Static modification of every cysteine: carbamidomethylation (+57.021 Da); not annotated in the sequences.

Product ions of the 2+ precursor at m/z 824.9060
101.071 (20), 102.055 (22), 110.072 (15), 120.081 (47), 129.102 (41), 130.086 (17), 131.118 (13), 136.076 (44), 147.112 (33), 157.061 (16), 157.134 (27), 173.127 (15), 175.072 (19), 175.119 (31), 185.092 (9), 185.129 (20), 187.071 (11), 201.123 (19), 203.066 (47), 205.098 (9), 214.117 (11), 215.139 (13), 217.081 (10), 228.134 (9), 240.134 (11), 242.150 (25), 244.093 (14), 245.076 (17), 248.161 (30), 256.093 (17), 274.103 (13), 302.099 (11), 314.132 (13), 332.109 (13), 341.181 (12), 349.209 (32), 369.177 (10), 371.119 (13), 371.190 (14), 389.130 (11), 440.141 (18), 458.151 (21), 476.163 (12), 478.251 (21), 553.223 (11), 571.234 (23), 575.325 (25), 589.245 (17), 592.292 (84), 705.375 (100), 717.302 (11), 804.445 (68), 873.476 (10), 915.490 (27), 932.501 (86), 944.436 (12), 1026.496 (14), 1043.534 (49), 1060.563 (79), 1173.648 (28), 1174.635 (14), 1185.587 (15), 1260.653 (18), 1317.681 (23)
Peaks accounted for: y1 = 147.112 | y2 = 248.161 | y3 = 349.209 | y4 = 478.251 | y5 = 592.292 | y6 = 705.375 | y7 = 804.445 | y8 = 932.501 | y9 = 1060.563 | y10 = 1173.648 | b2 = 203.066 | b3 = 332.109 | b4 = 389.130 | b5 = 476.163 | b6 = 589.245 | b7 = 717.302 | b9 = 944.436 | y1-18 = 129.102 | y1-17 = 130.086 | y9-17 = 1043.534 | b4-18 = 371.119 | b5-18 = 458.151 | b6-18 = 571.234 | a2 = 175.072 | internal-SL-28 = 173.127 | internal-EG = 187.071 | internal-SL = 201.123 | internal-DE-28 = 217.081 | internal-QV = 228.134 | internal-LQ = 242.150 | internal-NE = 244.093 | internal-DE = 245.076 | internal-EGS-18 = 256.093 | internal-EGS = 274.103 | internal-DEG = 302.099 | imm. Q = 101.071 | imm. E = 102.055
Proposed peptides:
1. SDEGSLQQVINETTK [99%]
Modifications: none; Calculated monoisotopic mass: 1647.7952 Da; Mass error: +1.4 ppm; Share of listed intensity explained: 68%; Backbone bonds with an ion: 13 of 14; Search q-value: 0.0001; From protein: Mitochondrial carrier homolog 2 (mtch2, Q9PUL9); Location: 109-123; Taxon: Danio rerio

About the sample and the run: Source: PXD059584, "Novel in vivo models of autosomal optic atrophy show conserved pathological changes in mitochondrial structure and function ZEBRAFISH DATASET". The sample originates from Danio rerio. 25 larval heads lysed in LYSE buffer with beads and sonication; iST kit (PreOmics) digestion; C18 nano-LC (Ultimate 3000 RSLCnano) on Q Exactive, HCD; MaxQuant label-free quantification. Experimental condition: material: larval heads. Protease used: trypsin. Spectrometer: Q Exactive. Where isotope peaks gave a fragment's charge, it was converted to its singly charged m/z.